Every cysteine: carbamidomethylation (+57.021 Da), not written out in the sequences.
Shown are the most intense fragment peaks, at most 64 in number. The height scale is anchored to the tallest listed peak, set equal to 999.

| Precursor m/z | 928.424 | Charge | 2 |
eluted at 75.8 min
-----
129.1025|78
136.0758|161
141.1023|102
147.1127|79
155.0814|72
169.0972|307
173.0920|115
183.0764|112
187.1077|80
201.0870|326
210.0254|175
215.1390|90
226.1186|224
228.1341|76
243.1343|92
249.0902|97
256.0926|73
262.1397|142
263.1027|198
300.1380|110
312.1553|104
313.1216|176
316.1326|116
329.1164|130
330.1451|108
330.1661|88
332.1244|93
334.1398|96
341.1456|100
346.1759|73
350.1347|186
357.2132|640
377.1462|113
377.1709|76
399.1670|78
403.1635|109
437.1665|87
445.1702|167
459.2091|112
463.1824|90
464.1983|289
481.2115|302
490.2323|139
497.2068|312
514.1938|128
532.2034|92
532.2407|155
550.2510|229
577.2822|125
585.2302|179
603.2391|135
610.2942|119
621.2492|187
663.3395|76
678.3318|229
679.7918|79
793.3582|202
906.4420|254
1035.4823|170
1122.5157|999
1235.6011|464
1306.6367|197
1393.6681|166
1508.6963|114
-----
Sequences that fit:
1. EAFDSAISELDTLSDDK (99%)
Calculated monoisotopic mass: 1854.8371 Da; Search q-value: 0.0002; From protein: 14-3-3 domain-containing protein (PLOB_00047453, A0ABN8PSX7); Protein's organism: Porites lobata; Order taken from the database: E1-A2
Fragment assignments: 147.1127 (y1 +K); 262.1397 (y2 +D); 377.1709 (y3 +D); 464.1983 (y4 +S); 577.2822 (y5 +L); 678.3318 (y6 +T); 793.3582 (y7 +D); 906.4420 (y8 +L); 1035.4823 (y9 +E); 1122.5157 (y10 +S); 1235.6011 (y11 +I); 1306.6367 (y12 +A); 1393.6681 (y13 +S); 1508.6963 (y14 +D); 201.0870 (b2 +EA); 463.1824 (b4 +FD); 621.2492 (b6 +SA); 129.1025 (y1-H2O); 183.0764 (b2-H2O); 330.1451 (b3-H2O); 445.1702 (b4-H2O); 532.2034 (b5-H2O); 603.2391 (b6-H2O); 173.0920 (a2); 215.1390 (int. TL); 243.1343 (int. EL); 263.1027 (int. FD); 312.1553 (int. ISE-H2O); 330.1661 (int. ISE); 332.1244 (int. FDS-H2O); 334.1398 (int. AFD); 350.1347 (int. FDS); 459.2091 (int. ELDT)

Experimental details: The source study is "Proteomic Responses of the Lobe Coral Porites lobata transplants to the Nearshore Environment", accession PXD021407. Source organism: Porites lobata. The sample was digested using trypsin. These are HCD spectra acquired on Q Exactive.